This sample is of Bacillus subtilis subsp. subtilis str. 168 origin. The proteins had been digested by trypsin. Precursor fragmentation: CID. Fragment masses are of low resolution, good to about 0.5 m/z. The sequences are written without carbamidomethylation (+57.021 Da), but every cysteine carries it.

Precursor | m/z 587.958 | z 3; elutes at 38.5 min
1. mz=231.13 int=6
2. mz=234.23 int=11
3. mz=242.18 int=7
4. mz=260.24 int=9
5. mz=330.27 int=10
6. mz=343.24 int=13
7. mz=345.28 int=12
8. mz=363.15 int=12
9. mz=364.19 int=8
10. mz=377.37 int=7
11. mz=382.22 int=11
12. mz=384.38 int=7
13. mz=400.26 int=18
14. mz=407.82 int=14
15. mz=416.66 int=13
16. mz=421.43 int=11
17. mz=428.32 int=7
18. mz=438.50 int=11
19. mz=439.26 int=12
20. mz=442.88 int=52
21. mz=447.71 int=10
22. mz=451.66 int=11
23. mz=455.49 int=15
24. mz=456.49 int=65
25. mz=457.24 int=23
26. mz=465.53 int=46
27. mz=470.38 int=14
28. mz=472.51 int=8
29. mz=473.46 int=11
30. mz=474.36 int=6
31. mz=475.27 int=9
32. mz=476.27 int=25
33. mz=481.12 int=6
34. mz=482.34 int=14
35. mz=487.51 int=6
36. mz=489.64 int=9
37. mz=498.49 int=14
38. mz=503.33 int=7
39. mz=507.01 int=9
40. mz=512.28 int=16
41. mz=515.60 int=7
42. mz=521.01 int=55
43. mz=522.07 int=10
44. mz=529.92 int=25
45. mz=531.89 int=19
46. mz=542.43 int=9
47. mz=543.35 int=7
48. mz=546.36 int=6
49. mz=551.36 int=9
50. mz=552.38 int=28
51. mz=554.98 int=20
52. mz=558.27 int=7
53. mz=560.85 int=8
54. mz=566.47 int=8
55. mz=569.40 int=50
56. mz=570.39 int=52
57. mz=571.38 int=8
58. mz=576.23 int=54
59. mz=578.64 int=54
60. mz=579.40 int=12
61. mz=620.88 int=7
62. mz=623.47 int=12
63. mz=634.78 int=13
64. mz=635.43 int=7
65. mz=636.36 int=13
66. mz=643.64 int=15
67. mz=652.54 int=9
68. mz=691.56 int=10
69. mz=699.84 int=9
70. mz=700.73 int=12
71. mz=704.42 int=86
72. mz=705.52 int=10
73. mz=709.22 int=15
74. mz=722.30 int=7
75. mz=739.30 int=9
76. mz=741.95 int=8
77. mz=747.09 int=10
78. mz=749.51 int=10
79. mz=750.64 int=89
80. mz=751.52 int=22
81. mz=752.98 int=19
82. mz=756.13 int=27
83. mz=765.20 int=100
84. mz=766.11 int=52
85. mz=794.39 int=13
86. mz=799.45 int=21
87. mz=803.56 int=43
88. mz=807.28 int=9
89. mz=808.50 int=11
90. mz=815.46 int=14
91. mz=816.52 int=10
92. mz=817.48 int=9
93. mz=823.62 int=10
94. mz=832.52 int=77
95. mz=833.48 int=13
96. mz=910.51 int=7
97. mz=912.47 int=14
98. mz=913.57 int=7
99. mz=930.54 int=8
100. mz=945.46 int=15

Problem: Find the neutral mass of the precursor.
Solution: Subtract 1.00728 from the m/z and multiply the result by 3: 1760.852 Da.

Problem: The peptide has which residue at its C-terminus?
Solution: K = lysine.

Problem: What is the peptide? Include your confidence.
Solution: EKHGSDYLQDLLESK
Confidence in the match: near certain
Could also be: none close

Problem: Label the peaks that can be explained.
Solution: 234.23 (y2), 363.15 (y3), 476.27 (y4), 704.42 (y6), 832.52 (y7), 416.66 (y7 2+), 945.46 (y8), 473.46 (y8 2+), 554.98 (y9 2+), 752.98 (y13 2+), 930.54 (b8), 465.53 (b8 2+), 529.92 (b9 2+), 765.20 (b13 2+), 377.37 (b3-H2O), 521.01 (b9-H2O 2+), 705.52 (y6 isotope), 833.48 (y7 isotope)

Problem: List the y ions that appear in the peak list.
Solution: y2, y3, y4, y6, y7, y8, y9 and y13.

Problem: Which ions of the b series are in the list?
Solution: b8, b9 and b13.

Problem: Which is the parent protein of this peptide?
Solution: Immunity protein YqcF (yqcF, P45941), residues 165 to 179.